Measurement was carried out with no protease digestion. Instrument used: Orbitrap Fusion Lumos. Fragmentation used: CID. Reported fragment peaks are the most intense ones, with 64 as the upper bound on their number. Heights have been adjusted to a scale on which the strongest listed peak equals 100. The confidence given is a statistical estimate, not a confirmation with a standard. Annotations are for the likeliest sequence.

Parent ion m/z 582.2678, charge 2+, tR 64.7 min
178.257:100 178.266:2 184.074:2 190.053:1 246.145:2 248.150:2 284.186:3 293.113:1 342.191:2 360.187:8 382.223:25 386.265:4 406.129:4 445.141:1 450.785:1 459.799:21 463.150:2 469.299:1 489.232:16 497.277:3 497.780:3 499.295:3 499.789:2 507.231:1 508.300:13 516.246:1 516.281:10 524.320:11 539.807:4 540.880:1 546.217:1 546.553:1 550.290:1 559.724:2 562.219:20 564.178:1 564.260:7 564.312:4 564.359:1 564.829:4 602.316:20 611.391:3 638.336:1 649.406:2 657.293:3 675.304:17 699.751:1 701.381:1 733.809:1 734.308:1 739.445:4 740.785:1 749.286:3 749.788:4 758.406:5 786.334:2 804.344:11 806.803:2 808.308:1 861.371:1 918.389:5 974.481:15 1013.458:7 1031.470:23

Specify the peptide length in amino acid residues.
The peptide is 11 residues long.

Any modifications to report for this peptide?
The answer is yes: acetylation on the N-terminus and oxidation on M1.

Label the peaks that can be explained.
246.145 is y2 | 360.187 is y4 | 489.232 is y5 | 602.316 is y6 | 701.381 is y7 | 758.406 is y8 | 974.481 is y10 | 190.053 is b1 | 406.129 is b3 | 463.150 is b4 | 562.219 is b5 | 675.304 is b6 | 804.344 is b7 | 861.371 is b8 | 918.389 is b9 | 1031.470 is b10 | 445.141 is b4-H2O | 657.293 is b6-H2O | 786.334 is b7-H2O | 1013.458 is b10-H2O

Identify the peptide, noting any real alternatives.
(+42.01)-M(+15.99)DTGVIEGGLN (0.99)

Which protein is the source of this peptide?
Poly(rC)-binding protein 2 (PCBP2, Q15366), residues 1 to 11.

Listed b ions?
b1, b3, b4, b5, b6, b7, b8, b9 and b10.